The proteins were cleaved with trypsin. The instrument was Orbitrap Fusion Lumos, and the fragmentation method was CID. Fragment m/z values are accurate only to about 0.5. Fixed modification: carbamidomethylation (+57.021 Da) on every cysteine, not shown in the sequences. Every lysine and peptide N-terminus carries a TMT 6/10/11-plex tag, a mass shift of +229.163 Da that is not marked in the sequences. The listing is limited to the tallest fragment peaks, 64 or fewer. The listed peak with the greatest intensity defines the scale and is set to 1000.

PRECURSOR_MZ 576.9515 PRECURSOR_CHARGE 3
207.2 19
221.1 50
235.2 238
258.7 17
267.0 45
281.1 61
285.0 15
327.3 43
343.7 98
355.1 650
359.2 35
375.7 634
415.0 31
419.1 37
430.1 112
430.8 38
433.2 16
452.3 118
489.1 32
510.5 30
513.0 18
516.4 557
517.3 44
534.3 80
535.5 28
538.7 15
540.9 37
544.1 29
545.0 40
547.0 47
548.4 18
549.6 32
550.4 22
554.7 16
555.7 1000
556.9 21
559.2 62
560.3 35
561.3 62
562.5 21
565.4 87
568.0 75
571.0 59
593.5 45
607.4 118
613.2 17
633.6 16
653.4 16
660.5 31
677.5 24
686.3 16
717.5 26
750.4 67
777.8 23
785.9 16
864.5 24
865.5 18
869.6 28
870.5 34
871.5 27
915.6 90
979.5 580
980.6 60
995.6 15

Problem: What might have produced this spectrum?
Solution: {"SPM(+15.99)VGFDPHPPM(+15.99)R": "high"}

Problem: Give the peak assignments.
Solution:
375.7: y(6)^2
516.4: y(4)
517.3: y(4)+i
561.3: b(3)
562.5: b(3)+i
607.4: b(9)^2
660.5: b(4)
717.5: b(5)
750.4: y(6)
864.5: b(6)
979.5: b(7)
980.6: b(7)+i

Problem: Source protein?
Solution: Isoform 3 of Transducin-like enhancer protein 3 (TLE3, Q04726-3), residues 410 to 422; it is shared, with other genes numbering 1.